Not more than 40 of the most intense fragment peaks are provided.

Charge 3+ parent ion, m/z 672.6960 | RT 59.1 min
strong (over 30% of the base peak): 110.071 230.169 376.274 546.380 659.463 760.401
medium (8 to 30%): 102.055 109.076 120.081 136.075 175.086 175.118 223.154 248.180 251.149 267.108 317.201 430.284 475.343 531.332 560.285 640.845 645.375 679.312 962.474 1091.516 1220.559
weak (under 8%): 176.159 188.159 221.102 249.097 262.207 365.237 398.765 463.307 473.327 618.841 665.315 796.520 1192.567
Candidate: [+229.1629]-SLTNDW[+15.9949]EEHLAVK[+229.1629] (0.90)
Modified residues: a TMT 6/10/11-plex tag on the N-terminus, oxidation on W6 and a TMT 6/10/11-plex tag on K13 | Formula: C84[13C]8H144N20[15N]2O28 | Backbone bonds with an ion: 12 of 12 | Source protein: Heat shock protein HSP 90-alpha (Hsp90aa1, P07901) | Neutral mass: 2015.066 Da | Residues whose order the peaks leave open: none
Ions assigned: 110.071 = immonium H; 230.169 = intact tag; 546.380 = y3; 376.274 = y1; 760.401 = b5; 659.463 = y4; 475.343 = y2; 1220.559 = b8; 679.312 = b9^2; 317.201 = b1; 645.375 = b4; 251.149 = internal HL; 430.284 = b2; 1091.516 = b7; 267.108 = internal EH; 223.154 = internal HL-CO; 531.332 = b3; 962.474 = b6; 102.055 = immonium E; 249.097 = internal EH-H2O; 796.520 = y5; 398.765 = y5^2; 1192.567 = a8

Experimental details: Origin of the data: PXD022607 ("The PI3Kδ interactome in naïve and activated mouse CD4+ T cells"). In terms of species, the sample is from Mus musculus. Recorded for this sample: material: CD4+ T cell blasts; extract: streptavidin affinity purification; mixed: p110δ-AviTag vs control pull-down, unstimulated vs TCR-stimulated. Enzymatic digestion was performed using trypsin. Data were collected with HCD fragmentation on Q Exactive Plus.